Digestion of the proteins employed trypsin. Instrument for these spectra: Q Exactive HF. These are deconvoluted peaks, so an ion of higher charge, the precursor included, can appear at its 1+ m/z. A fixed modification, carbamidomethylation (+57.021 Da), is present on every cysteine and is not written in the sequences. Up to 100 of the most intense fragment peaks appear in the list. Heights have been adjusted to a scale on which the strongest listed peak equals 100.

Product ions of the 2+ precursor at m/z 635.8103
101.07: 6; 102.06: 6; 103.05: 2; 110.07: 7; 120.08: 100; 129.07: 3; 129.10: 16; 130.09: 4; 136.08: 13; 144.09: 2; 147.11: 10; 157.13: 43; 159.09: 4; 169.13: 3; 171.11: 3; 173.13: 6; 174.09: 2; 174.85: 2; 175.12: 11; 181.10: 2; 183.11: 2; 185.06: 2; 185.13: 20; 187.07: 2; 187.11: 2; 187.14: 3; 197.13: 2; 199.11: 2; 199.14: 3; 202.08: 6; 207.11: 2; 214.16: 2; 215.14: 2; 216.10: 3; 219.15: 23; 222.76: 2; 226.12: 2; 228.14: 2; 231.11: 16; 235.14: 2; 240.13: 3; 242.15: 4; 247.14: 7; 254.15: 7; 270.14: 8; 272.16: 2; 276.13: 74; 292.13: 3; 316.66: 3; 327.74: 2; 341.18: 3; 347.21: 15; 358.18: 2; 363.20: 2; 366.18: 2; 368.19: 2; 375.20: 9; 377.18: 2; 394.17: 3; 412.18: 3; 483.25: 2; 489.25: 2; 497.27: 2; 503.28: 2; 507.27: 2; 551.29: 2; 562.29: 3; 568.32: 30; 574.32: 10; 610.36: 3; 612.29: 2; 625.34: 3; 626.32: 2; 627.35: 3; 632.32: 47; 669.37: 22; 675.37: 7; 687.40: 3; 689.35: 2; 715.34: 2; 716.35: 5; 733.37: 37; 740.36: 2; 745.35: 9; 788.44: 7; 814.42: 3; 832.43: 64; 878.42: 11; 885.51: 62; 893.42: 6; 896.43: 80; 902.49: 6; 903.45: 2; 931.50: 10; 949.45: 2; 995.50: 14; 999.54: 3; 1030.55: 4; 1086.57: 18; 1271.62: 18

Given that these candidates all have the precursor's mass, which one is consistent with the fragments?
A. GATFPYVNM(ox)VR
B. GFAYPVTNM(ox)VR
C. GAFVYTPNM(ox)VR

Option C.

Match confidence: strong, 90%
Peaks accounted for: 101.07 -> a2, 120.08 -> Imm-F, 129.07 -> b2, 136.08 -> Imm-Y, 171.11 -> TP-CO internal, 175.12 -> y1, 181.10 -> TP-H2O internal, 199.11 -> TP internal, 219.15 -> FV-CO internal, 247.14 -> FV internal, 276.13 -> b3, 316.66 -> y5²⁺, 347.21 -> a4, 358.18 -> y6-H2O²⁺, 375.20 -> b4, 489.25 -> y8-H2O²⁺, 568.32 -> y5-CH4SO, 632.32 -> y5, 669.37 -> y6-CH4SO, 733.37 -> y6, 832.43 -> y7-CH4SO, 878.42 -> y7-H2O, 896.43 -> y7, 931.50 -> y8-CH4SO, 995.50 -> y8